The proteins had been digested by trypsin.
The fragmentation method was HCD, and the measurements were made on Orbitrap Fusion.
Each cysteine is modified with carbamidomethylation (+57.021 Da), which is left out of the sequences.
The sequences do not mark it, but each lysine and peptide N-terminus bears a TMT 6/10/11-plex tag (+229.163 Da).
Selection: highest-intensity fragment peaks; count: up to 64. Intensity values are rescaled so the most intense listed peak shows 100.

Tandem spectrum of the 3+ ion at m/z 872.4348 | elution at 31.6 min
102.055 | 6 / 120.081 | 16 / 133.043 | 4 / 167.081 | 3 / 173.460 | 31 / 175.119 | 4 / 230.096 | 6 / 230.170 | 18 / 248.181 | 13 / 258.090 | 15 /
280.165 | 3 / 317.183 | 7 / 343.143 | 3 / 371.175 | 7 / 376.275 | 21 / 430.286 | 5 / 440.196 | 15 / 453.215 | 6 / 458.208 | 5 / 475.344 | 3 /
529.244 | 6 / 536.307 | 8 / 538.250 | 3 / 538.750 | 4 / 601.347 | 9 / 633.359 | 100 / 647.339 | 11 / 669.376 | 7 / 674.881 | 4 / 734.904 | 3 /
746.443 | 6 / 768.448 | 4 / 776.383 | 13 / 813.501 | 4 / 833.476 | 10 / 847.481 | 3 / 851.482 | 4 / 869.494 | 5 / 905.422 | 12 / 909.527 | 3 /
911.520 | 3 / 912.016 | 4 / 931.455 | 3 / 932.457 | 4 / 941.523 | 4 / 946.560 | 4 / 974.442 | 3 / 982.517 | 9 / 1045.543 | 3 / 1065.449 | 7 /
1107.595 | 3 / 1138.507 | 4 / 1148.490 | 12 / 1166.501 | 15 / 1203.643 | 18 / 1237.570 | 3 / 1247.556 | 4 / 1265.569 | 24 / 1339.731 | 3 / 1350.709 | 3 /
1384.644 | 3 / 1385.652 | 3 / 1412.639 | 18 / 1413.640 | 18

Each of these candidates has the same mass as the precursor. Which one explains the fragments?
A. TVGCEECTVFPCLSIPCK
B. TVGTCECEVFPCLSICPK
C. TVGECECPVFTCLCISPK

Choice A (TVGCEECTVFPCLSIPCK).

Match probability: 99%
What each peak is: 102.055 (imm E), 120.081 (imm F), 133.043 (imm C(cam)), 230.096 (internal-PC-CO), 230.170 (tag ion), 258.090 (internal-PC), 317.183 (y3++), 371.175 (internal-PCL), 376.275 (y1), 430.286 (b2), 458.208 (internal-PCLS), 536.307 (y2), 633.359 (y3), 647.339 (b4), 746.443 (y4), 776.383 (b5), 833.476 (y5), 905.422 (b6), 946.560 (y6), 1065.449 (b7), 1138.507 (a8), 1148.490 (b8-H2O), 1166.501 (b8), 1203.643 (y8), 1237.570 (a9), 1247.556 (b9-H2O), 1265.569 (b9), 1350.709 (y9), 1384.644 (a10), 1385.652 (a10 isotope), 1412.639 (b10), 1413.640 (b10 isotope)